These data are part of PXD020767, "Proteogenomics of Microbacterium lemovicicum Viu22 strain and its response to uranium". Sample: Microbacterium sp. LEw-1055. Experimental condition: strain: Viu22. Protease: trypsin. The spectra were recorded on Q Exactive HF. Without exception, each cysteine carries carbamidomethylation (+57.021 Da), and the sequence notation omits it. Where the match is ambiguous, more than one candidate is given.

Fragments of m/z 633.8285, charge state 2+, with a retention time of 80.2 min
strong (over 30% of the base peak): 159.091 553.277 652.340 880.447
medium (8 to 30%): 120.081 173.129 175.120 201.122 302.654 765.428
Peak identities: 175.120: y1+, 553.277: y4+, 652.340: y5+, 765.428: y6+, 880.447: y7+, 201.122: b2+, 173.129: a2+, 159.091: imm W
First choice: VTWDLVYQSR - 0.99
Mods: none | Chemical formula: C58H87N15O17 | Calculated monoisotopic mass: 1265.6404 Da | Precursor error: +1.6 ppm | Matched intensity: 90% | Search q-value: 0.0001 | Observed mass: 1265.642 Da